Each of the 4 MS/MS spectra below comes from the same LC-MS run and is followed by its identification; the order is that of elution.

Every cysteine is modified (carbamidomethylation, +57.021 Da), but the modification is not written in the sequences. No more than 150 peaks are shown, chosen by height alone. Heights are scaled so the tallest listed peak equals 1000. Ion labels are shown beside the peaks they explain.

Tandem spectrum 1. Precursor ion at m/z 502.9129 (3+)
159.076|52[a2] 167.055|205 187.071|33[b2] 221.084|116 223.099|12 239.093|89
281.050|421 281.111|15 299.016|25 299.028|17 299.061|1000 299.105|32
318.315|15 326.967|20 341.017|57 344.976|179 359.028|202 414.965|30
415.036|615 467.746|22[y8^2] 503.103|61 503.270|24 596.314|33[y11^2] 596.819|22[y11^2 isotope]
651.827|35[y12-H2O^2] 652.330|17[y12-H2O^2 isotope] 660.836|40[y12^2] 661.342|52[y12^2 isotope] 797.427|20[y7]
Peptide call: GEESAVHHSQQGLK - 0.90

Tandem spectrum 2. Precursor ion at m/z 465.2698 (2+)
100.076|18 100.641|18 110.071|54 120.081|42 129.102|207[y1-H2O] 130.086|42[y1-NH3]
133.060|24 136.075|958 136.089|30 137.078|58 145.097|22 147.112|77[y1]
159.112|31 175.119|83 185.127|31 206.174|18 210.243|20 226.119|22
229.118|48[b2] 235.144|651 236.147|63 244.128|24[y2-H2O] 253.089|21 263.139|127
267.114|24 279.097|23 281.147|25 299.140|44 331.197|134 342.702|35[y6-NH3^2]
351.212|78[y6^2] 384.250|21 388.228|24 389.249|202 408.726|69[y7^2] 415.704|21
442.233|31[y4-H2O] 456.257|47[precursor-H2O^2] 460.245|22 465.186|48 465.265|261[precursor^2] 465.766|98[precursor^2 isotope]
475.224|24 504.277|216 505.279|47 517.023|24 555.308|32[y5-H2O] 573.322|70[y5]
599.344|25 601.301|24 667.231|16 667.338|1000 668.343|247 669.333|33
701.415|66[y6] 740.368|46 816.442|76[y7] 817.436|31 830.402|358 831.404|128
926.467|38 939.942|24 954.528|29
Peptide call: IDKLPTDK - 0.90
From protein: Phospholipid-transporting ATPase (Atp10b, A0A8C2MTS5); Location: 1328-1335

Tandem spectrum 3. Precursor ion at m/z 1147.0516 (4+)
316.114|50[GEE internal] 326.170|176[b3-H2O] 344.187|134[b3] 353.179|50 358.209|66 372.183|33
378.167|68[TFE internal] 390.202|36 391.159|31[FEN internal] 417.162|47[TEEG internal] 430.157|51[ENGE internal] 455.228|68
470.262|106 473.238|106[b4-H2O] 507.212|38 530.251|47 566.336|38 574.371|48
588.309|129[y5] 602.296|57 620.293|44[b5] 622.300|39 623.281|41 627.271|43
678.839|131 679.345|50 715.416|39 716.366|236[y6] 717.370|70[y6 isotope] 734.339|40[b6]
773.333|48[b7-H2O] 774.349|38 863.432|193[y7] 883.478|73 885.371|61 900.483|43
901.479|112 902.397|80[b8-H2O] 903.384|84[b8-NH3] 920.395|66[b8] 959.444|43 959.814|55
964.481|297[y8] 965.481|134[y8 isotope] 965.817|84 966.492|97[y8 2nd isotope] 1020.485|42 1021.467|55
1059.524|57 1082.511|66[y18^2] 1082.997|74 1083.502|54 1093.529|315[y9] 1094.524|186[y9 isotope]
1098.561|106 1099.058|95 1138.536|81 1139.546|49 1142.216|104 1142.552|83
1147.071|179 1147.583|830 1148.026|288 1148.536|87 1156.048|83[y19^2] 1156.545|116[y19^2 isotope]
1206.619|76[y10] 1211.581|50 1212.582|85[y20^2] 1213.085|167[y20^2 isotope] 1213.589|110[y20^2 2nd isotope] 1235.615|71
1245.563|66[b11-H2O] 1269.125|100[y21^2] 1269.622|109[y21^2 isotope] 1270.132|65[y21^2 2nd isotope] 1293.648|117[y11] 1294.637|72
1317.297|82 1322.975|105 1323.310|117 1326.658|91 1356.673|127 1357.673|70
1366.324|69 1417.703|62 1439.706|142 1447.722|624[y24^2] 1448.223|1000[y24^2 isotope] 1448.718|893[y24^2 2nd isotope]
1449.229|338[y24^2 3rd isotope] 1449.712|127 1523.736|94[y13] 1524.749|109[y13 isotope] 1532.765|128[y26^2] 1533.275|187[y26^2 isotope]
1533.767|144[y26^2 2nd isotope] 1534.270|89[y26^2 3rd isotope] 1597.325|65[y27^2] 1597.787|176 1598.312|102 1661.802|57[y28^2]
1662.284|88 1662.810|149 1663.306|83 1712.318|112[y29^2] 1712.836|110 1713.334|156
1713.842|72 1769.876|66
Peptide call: EITFENGEELTEEGLPFLILFHMKEDTESLETFQNEVAR - 0.99

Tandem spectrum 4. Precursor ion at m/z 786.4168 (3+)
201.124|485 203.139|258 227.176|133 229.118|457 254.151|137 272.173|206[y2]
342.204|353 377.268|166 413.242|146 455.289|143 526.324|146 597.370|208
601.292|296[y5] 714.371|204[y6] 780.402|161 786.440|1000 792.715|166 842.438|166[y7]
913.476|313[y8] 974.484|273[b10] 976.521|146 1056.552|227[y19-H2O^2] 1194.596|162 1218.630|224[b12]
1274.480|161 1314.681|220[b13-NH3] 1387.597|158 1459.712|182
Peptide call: VGAGNLSDFLPFLLAQIEAEPR - 0.90

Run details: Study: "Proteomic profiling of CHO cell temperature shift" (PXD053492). Sample organism: Cricetulus griseus. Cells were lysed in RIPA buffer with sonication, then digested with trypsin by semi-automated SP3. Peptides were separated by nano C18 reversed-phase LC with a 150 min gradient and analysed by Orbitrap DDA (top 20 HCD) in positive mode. Conditions of this sample: strain: CHO-K1 (monoclonal antibody producing); material: cells; medium: SFM-II; treatment: temperature shift to 31 °C. For digestion, trypsin was used. Acquisition details: instrument Orbitrap Eclipse, fragmentation HCD.